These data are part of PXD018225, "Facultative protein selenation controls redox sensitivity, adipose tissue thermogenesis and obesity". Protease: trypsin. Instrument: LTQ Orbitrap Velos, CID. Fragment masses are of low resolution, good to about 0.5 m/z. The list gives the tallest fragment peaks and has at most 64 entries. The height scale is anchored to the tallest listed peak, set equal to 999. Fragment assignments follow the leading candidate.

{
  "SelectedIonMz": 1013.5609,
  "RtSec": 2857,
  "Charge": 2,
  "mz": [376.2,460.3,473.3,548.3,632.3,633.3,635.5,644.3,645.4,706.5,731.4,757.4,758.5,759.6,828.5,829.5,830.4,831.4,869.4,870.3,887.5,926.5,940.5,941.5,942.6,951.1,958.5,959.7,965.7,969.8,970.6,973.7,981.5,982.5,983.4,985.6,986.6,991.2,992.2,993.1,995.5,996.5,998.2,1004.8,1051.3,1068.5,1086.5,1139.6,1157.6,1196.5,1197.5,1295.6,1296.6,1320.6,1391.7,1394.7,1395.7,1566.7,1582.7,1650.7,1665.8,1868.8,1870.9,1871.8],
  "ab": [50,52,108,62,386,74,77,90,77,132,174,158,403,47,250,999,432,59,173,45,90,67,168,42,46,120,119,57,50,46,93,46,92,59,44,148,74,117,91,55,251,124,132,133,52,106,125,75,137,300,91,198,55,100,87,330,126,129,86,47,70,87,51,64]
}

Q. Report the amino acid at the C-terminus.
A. That is lysine (K).

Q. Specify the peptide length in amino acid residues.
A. Residues: 16.

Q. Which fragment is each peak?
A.
m/z 376.2: y1
m/z 460.3: b2
m/z 548.3: y3
m/z 632.3: b4
m/z 633.3: b4 isotope
m/z 635.5: y4
m/z 706.5: y5
m/z 731.4: b5
m/z 869.4: y6 or b7-18
m/z 887.5: b7
m/z 940.5: y7
m/z 941.5: y7 isotope
m/z 958.5: b8
m/z 959.7: b8 isotope
m/z 1004.8: p-18^2+
m/z 1068.5: y8 or b9-18
m/z 1086.5: b9
m/z 1157.6: b10
m/z 1196.5: y10
m/z 1197.5: y10 isotope
m/z 1295.6: y11
m/z 1296.6: y11 isotope
m/z 1320.6: b11
m/z 1391.7: b12
m/z 1394.7: y12
m/z 1395.7: y12 isotope
m/z 1566.7: y14
m/z 1650.7: b15
m/z 1665.8: y15

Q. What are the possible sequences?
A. [TMT6plex]-MVGDVVGAQAYASTAK[TMT6plex]
Probability: 0.99

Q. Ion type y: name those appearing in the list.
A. y1, y3, y4, y5, y7, y10, y11, y12, y14 and y15.